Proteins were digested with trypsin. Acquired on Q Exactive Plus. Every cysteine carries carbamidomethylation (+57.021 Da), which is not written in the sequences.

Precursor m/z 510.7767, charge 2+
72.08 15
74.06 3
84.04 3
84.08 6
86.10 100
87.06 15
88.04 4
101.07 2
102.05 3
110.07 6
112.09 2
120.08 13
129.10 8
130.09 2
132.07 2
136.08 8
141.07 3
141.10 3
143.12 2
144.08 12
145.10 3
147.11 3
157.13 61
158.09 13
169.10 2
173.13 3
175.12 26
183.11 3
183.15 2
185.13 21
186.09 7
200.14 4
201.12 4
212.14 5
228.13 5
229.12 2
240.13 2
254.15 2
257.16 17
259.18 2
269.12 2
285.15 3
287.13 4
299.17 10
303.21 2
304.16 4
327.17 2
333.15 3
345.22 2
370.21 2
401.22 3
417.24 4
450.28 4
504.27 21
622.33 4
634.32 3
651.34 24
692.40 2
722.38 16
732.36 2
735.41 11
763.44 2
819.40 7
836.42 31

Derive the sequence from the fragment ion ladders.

Precursor m/z = 510.7767, charge = 2+, neutral mass = 1019.539 Da.

From a start of water plus a proton (19.018), the y ions read from the C-terminal end:
y1 175.12: +156.10 = R
y2 304.16: +129.04 = E
y3 417.24: +113.08 = L/I
y4 504.27: +87.03 = S
y5 651.34: +147.07 = F
y6 722.38: +71.04 = A
y7 836.42: +114.04 = N
Step from the last y ion to MH+: 184.13 = a gap that may be A + L/I (this step gives no order)

b ions: N-terminus first, starting mass one proton (1.007):
b2 185.13: +184.12 = a gap that may be A + L/I (this step gives no order)
b3 299.17: +114.04 = N
b4 370.21: +71.04 = A

These singly charged ions give only part of the sequence: [184.12]NAFSLER. Each L may be isoleucine.

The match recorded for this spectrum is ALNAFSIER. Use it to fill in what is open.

AL weighs 184.121, for the gap of 184.12.
Peptide mass: 1019.540 Da (calculated).

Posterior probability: 99%
Fragment matches:
y1: 175.12
y2: 304.16
y3: 417.24
y4: 504.27
y5: 651.34
y6: 722.38
y7: 836.42
b2: 185.13
b3: 299.17
b4: 370.21
y1-NH3: 158.09
y2-NH3: 287.13
y5-NH3: 634.32
y7-NH3: 819.40
a2: 157.13
int(SI-CO): 173.13
int(SI-H2O): 183.11
int(NA): 186.09
int(LN-CO): 200.14
int(SI): 201.12
int(LN): 228.13
int(NAF): 333.15
imm E-H2O: 84.04
imm L/I: 86.10
imm N: 87.06
imm E: 102.05
imm R-NH3: 112.09
imm F: 120.08